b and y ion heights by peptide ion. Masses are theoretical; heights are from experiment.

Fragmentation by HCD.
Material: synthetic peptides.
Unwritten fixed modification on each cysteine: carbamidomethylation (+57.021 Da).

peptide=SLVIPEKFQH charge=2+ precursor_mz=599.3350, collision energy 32
<pre>
[156.077,1868] "y1"
[201.123,6958] "b2"
[284.135,445] "y2"
[300.192,6787] "b3"
[393.201,3032] "y6^2"
[413.276,246] "b4"
[431.204,1010] "y3"
[449.743,639] "y7^2"
[499.277,58] "y8^2"
[555.819,31] "y9^2"
[559.299,1025] "y4"
[688.341,517] "y5"
[785.394,10000] "y6"
[898.478,1752] "y7"
[914.535,102] "b8"
[997.547,647] "y8"
[1042.593,171] "b9"
</pre>

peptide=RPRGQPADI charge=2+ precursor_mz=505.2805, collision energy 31
<pre>
[132.102,294] "y1"
[247.129,532] "y2"
[254.161,282] "b2"
[298.175,540] "b5^2"
[346.701,229] "b6^2"
[382.220,856] "b7^2"
[410.262,101] "b3"
[415.219,695] "y4"
[439.733,10000] "b8^2"
[467.284,159] "b4"
[595.342,145] "b5"
[756.400,207] "y7"
[763.432,70] "b7"
[853.453,656] "y8"
[878.459,78] "b8"
</pre>

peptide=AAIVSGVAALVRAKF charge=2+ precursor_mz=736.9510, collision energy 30
<pre>
[143.081,569] "b2"
[166.086,680] "y1"
[256.166,9160] "b3"
[294.181,406] "y2"
[355.234,2681] "b4"
[365.218,364] "y3"
[442.266,880] "b5"
[499.287,1866] "b6"
[516.322,330] "y10^2"
[521.319,1299] "y4"
[559.838,1378] "y11^2"
[598.356,1300] "b7"
[609.372,3008] "y12^2"
[620.388,1753] "y5"
[665.914,1299] "y13^2"
[669.393,815] "b8"
[701.432,365] "y14^2"
[733.472,1925] "y6"
[740.430,876] "b9"
[804.509,4172] "y7"
[853.514,205] "b10"
[875.546,7910] "y8"
[974.615,2030] "y9"
[1031.636,5220] "y10"
[1108.684,312] "b12"
[1118.668,10000] "y11"
[1179.721,275] "b13"
[1217.736,3264] "y12"
[1330.821,202] "y13"
</pre>

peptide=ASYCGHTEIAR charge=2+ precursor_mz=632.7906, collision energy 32
<pre>
[159.076,1222] "b2"
[175.119,5420] "y1"
[246.156,1696] "y2"
[359.240,1710] "y3"
[363.698,2402] "y6^2"
[472.224,7832] "y8^2"
[488.283,1869] "y4"
[553.756,6729] "y9^2"
[589.330,4636] "y5"
[597.272,4387] "y10^2"
[676.251,1372] "b6"
[726.389,4131] "y6"
[783.411,10000] "y7"
[943.441,6299] "y8"
[1106.505,1802] "y9"
</pre>

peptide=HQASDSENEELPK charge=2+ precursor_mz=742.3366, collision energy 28
<pre>
[147.113,495] "y1"
[244.166,10000] "y2"
[266.125,6875] "b2"
[337.162,1187] "b3"
[357.250,1429] "y3"
[424.194,359] "b4"
[435.173,157] "b8^2"
[486.292,858] "y4"
[499.694,652] "b9^2"
[539.221,1250] "b5"
[564.215,423] "b10^2"
[615.335,188] "y5"
[620.757,144] "b11^2"
[626.253,266] "b6"
[673.807,1281] "y12^2"
[729.378,625] "y6"
[755.295,646] "b7"
[858.420,327] "y7"
[869.338,544] "b8"
[945.452,1479] "y8"
[998.381,885] "b9"
[1060.479,570] "y9"
[1127.424,2455] "b10"
[1147.511,1978] "y10"
[1218.548,7119] "y11"
[1240.508,5654] "b11"
[1346.607,1393] "y12"
</pre>

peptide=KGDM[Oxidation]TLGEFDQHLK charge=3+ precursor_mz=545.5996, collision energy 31
<pre>
[147.113,4132] "y1"
[186.124,617] "b2"
[260.197,2430] "y2"
[263.161,749] "y4^2"
[275.121,1328] "b5^2"
[301.151,1411] "b3"
[320.674,600] "y5^2"
[394.208,6122] "y6^2"
[397.256,2210] "y3"
[448.186,1372] "b4"
[458.730,837] "y7^2"
[487.241,3483] "y8^2"
[525.314,2111] "y4"
[549.234,9031] "b5"
[640.341,10000] "y5"
[662.318,3498] "b6"
[688.301,1939] "b12^2"
[719.339,3624] "b7"
[744.843,906] "b13^2"
[753.848,1367] "y13^2"
[787.410,7840] "y6"
[916.452,1875] "y7"
[973.474,8193] "y8"
[1086.558,834] "y9"
[1238.536,830] "b11"
</pre>

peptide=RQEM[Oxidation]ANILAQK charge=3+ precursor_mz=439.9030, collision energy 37
<pre>
[147.113,10000] "y1"
[275.171,1737] "y2"
[281.126,2109] "b4^2"
[285.167,4209] "b2"
[346.208,5249] "y3"
[414.210,9912] "b3"
[459.293,4761] "y4"
[561.245,5044] "b4"
[572.377,504] "y5"
[632.282,2444] "b5"
[686.420,391] "y6"
[746.325,2786] "b6"
</pre>

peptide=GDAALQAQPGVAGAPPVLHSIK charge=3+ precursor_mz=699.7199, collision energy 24
<pre>
[147.113,222] "y1"
[173.056,293] "b2"
[244.093,3787] "b3"
[260.197,90] "y2"
[315.130,5005] "b4"
[347.229,261] "y3"
[397.250,109] "y7^2"
[428.214,4277] "b5"
[445.777,7368] "y8^2"
[481.295,372] "y9^2"
[484.288,367] "y4"
[509.806,382] "y10^2"
[545.324,963] "y11^2"
[556.273,1747] "b6"
[594.859,50] "y12^2"
[597.372,266] "y5"
[623.369,101] "y13^2"
[627.310,1371] "b7"
[671.896,10000] "y14^2"
[696.440,65] "y6"
[735.925,1998] "y15^2"
[755.368,1613] "b8"
[771.444,5024] "y16^2"
[793.493,1205] "y7"
[835.473,6260] "y17^2"
[852.421,67] "b9"
[890.546,7017] "y8"
[892.015,4124] "y18^2"
[909.442,610] "b10"
[927.533,824] "y19^2"
[961.583,488] "y9"
[963.052,161] "y20^2"
[1008.511,663] "b11"
[1018.604,2086] "y10"
[1079.548,236] "b12"
[1089.641,1809] "y11"
[1136.569,468] "b13"
[1188.710,98] "y12"
[1207.607,626] "b14"
[1245.731,97] "y13"
[1342.784,1522] "y14"
</pre>

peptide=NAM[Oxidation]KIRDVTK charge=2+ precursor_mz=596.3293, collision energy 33
<pre>
[147.113,10000] "y1"
[186.087,3049] "b2"
[248.160,5049] "y2"
[333.123,1307] "b3"
[347.229,2469] "y3"
[423.219,1235] "b7^2"
[430.272,830] "y7^2"
[462.256,550] "y4"
[472.753,542] "b8^2"
[503.789,1205] "y8^2"
[539.308,776] "y9^2"
</pre>

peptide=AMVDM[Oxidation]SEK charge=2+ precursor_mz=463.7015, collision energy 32
<pre>
[147.113,9424] "y1"
[203.085,4060] "b2"
[276.155,1646] "y2"
[363.187,1576] "y3"
[510.223,1757] "y4"
[625.250,6484] "y5"
[724.318,10000] "y6"
[855.359,1514] "y7"
</pre>